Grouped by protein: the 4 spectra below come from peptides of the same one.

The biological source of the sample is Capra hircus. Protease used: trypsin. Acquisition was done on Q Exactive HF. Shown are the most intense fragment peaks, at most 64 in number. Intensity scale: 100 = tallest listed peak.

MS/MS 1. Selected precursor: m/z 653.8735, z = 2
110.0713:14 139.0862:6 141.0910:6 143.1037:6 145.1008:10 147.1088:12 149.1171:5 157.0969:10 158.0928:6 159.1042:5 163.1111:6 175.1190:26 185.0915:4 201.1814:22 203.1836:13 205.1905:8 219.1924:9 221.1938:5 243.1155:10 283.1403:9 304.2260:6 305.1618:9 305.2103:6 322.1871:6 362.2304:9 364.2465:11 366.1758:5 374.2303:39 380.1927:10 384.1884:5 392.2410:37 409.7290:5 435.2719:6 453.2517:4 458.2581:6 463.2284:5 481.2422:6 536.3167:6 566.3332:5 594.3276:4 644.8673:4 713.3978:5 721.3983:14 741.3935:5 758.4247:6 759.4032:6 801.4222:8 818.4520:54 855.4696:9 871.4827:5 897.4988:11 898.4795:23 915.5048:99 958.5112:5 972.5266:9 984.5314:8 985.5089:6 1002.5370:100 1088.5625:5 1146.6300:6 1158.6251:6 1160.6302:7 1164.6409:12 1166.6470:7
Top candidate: [iTRAQ8plex]-SPPGQTLFR
Probability: 0.99
Other candidates: n/a
Annotation: 175.1190 [y1] | 322.1871 [y2] | 435.2719 [y3] | 536.3167 [y4] | 721.3983 [y6] | 818.4520 [y7] | 409.7290 [y7^2+] | 915.5048 [y8] | 458.2581 [y8^2+] | 392.2410 [b1] | 158.0928 [y1-17] | 305.1618 [y2-17] | 801.4222 [y7-17] | 897.4988 [y8-18] | 898.4795 [y8-17] | 364.2465 [a1] | 644.8673 [prec-18^2+] | 283.1403 [PGQ internal] | 380.1927 [PPGQ internal] | 384.1884 [PGQT internal] | 481.2422 [PPGQT internal] | 594.3276 [PPGQTL internal] | 305.2103 [whole tag]

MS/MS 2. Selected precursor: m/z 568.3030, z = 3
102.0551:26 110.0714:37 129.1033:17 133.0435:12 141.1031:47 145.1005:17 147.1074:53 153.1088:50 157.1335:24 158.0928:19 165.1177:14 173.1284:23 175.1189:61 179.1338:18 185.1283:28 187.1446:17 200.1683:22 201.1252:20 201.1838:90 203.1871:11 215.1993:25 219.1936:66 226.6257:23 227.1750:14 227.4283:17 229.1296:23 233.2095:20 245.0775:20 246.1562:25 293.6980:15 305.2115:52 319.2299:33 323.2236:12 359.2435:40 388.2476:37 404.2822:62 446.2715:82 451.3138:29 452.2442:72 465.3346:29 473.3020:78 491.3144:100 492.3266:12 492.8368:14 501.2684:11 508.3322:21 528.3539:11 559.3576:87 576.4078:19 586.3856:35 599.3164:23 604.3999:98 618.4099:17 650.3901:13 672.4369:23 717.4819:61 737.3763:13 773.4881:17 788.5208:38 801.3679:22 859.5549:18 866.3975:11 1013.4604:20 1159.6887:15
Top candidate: [iTRAQ8plex]-M[Oxidation]FSDETLLSLAR
Probability: 0.99
Other candidates: n/a
Annotation: 175.1189 [y1] | 246.1562 [y2] | 359.2435 [y3] | 446.2715 [y4] | 559.3576 [y5] | 672.4369 [y6] | 773.4881 [y7] | 452.2442 [b1] | 599.3164 [b2] | 801.3679 [b4] | 158.0928 [y1-17] | 229.1296 [y2-17] | 737.3763 [b4-64] | 1013.4604 [b6-18] | 102.0551 [immonium E] | 305.2115 [whole tag]

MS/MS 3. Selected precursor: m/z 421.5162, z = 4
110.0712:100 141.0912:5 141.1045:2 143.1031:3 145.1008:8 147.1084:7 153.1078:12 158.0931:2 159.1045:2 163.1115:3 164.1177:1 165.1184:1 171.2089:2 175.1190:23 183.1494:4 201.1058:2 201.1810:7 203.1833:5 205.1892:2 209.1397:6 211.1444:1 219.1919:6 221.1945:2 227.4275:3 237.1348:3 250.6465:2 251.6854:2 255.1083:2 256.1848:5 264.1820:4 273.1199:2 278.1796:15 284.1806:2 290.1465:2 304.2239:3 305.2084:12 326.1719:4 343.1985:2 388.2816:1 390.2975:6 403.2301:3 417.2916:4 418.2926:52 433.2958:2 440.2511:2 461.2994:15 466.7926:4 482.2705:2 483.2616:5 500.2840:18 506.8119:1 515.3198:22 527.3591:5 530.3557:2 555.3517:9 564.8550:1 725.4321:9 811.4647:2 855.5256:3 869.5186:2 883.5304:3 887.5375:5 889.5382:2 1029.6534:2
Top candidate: [iTRAQ8plex]-IHVPK[iTRAQ8plex]PLDR
Probability: 0.99
Other candidates: n/a
Annotation: 175.1190 [y1] | 290.1465 [y2] | 403.2301 [y3] | 500.2840 [y4] | 250.6465 [y4^2+] | 466.7926 [y5^2+] | 1029.6534 [y6] | 515.3198 [y6^2+] | 564.8550 [y7^2+] | 418.2926 [b1] | 555.3517 [b2] | 278.1796 [b2^2+] | 158.0931 [y1-17] | 273.1199 [y2-17] | 482.2705 [y4-18] | 483.2616 [y4-17] | 506.8119 [y6-17^2+] | 390.2975 [a1] | 527.3591 [a2] | 183.1494 [PL-28 internal] | 209.1397 [HV-28 internal] | 211.1444 [PL internal] | 237.1348 [HV internal] | 326.1719 [PLD internal] | 855.5256 [PK[iTRAQ8plex]PLD internal] | 110.0712 [immonium H]

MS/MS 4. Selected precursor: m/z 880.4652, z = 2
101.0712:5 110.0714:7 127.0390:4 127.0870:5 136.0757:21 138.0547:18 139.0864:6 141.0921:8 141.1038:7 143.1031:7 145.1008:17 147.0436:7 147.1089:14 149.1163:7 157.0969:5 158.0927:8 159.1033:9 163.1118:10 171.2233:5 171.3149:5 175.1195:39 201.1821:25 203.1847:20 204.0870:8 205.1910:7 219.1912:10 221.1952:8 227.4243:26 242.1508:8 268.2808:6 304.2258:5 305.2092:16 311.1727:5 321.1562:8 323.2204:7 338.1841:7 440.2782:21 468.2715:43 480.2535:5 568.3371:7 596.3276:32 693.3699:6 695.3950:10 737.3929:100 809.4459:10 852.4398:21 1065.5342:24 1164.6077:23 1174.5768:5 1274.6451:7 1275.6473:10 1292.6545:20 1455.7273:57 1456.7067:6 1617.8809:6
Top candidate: [iTRAQ8plex]-YQVNVDGTVAAYR
Probability: 0.99
Other candidates: n/a
Annotation: 175.1195 [y1] | 338.1841 [y2] | 480.2535 [y4] | 737.3929 [y7] | 1065.5342 [y10] | 1164.6077 [y11] | 1292.6545 [y12] | 468.2715 [b1] | 596.3276 [b2] | 695.3950 [b3] | 809.4459 [b4] | 158.0927 [y1-17] | 321.1562 [y2-17] | 1274.6451 [y12-18] | 1275.6473 [y12-17] | 440.2782 [a1] | 568.3371 [a2] | 242.1508 [VAA internal] | 101.0712 [immonium Q] | 136.0757 [immonium Y]

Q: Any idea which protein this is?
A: Protein O-glucosyltransferase 3 (POGLUT3, A0A452FHJ0).

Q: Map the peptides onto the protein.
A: SPPGQTLFR (65-73), IHVPKPLDR (87-95), MFSDETLLSLAR (217-228), YQVNVDGTVAAYR (370-382).

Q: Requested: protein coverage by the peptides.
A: Coverage by residue: 43 of 508 (8%).